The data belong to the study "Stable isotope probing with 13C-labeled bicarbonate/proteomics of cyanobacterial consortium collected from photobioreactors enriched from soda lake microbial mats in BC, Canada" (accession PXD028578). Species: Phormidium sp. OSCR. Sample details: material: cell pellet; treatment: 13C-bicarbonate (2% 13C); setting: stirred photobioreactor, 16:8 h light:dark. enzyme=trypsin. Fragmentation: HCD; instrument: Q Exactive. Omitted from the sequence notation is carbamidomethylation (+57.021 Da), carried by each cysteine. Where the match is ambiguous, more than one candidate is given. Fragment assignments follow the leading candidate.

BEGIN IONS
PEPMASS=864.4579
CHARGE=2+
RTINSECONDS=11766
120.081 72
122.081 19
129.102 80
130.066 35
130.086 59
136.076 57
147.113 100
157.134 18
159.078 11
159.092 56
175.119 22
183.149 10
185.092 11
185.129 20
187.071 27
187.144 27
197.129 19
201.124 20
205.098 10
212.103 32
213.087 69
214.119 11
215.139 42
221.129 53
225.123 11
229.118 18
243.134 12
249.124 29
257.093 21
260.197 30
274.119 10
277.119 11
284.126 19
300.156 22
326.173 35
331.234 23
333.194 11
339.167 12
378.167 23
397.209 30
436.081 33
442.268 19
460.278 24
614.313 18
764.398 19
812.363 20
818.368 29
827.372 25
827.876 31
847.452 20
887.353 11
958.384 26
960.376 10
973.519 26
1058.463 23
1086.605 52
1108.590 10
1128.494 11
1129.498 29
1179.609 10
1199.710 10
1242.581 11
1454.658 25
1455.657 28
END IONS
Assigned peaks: 147.113 = y1 +K; 973.519 = y8; 1086.605 = y9 +I; 214.119 = b3 +GVG; 130.086 = y1-NH3; 129.102 = a2
Assignment: GVGEDAIIEDLEVLQK (confidence 0.60); alternatively none of these (confidence 0.40)
Observed mass: 1726.901 Da